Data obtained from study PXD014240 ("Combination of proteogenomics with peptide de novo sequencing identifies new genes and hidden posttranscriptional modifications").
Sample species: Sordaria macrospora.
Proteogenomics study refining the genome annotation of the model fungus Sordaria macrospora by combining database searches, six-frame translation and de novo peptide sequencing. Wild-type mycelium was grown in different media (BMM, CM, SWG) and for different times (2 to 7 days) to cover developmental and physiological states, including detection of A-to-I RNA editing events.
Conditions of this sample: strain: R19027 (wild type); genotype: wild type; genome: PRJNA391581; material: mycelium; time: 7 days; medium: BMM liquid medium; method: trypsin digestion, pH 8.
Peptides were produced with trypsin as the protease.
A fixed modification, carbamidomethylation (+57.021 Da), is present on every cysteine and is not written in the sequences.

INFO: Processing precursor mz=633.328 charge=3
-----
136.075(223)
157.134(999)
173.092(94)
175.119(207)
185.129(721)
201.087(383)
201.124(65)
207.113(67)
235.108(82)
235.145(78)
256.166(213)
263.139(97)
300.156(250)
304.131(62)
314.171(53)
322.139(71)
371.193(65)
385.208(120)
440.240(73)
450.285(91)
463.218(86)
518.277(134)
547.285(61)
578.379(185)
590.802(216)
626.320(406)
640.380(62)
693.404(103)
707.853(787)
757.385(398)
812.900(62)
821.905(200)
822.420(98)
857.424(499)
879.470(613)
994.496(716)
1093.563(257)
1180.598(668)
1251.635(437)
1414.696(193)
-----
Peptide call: ALAEVYASVDGEDKFKR
Posterior probability: 0.99
Modifications: none
Chemical formula: C84H132N22O28
Calculated monoisotopic mass: 1896.9581 Da
Share of listed intensity explained: 96%
Backbone bonds with an ion: 13 of 16
Organism: Sordaria macrospora
Neutral mass: 1896.962 Da
Marked peaks:
mz,ion
175.119,y1
450.285,y3
578.379,y4
693.404,y5
879.470,y7
440.240,y7++
994.496,y8
1093.563,y9
547.285,y9++
1180.598,y10
590.802,y10++
1251.635,y11
626.320,y11++
1414.696,y12
707.853,y12++
757.385,y13++
821.905,y14++
857.424,y15++
185.129,b2
256.166,b3
385.208,b4
812.900,y14-H2O++
157.134,a2
173.092,int AE-CO
201.087,int AE
207.113,int YA-CO
235.108,int YA
235.145,int VY-CO
263.139,int VY
300.156,int AEV
304.131,int YAS-H2O
314.171,int LAE
322.139,int YAS
463.218,int AEVY
136.075,imm(Y)